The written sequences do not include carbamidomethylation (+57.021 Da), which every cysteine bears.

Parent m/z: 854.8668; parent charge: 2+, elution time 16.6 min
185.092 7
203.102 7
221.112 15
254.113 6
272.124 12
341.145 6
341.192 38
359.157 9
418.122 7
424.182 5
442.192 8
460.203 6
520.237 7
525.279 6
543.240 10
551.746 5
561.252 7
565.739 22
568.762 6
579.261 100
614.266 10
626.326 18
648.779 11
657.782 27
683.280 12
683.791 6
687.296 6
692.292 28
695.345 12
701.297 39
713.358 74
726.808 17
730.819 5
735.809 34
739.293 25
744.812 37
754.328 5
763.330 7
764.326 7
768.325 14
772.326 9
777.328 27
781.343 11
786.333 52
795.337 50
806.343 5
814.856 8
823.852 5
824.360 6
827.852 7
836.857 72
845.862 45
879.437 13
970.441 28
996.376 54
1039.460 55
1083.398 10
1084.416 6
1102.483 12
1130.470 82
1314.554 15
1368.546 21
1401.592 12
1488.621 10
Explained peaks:
| m/z | ion |
|---|---|
| 185.09 | b2 |
| 203.10 | y2-H2O |
| 221.11 | y2 |
| 254.11 | int PSS-H2O |
| 272.12 | int PSS |
| 341.19 | b3 |
| 359.16 | int PSSS |
| 418.12 | int PCC |
| 460.20 | int PSSST |
| 525.28 | b5 |
| 561.25 | y6-H2O |
| 565.74 | b10++ |
| 579.26 | y6 |
| 614.27 | b11++ |
| 626.33 | b6 |
| 648.78 | b12-H2O++ |
| 657.78 | b12++ |
| 692.29 | b13-H2O++ |
| 695.35 | b7-H2O |
| 701.30 | b13++ |
| 713.36 | b7 |
| 735.81 | b14-H2O++ |
| 739.29 | y7 |
| 744.81 | b14++ |
| 786.33 | b15-H2O++ |
| 795.34 | b15++ |
| 806.34 | y15++ |
| 845.86 | parent-H2O++ |
| 970.44 | b9 |
| 996.38 | y9 |
| 1083.40 | y10 |
| 1102.48 | a10 |
| 1130.47 | b10 |
| 1314.55 | b12 |
| 1368.55 | y13 |
| 1401.59 | b13 |
| 1488.62 | b14 |
Proposed peptide: PSRPSTSPCCPSSSTT
Confidence in the match: 99%
Modifications: only the fixed ones
Theoretical neutral mass: 1707.7192 Da
Mass error: -0.1 ppm
Order not fixed by the main ion series: P4-S5, P8-C9

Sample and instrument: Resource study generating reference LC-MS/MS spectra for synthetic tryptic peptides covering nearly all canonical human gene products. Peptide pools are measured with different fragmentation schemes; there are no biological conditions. The sample: run type: standard. The fragments were produced by HCD. The peptides are synthetic standards.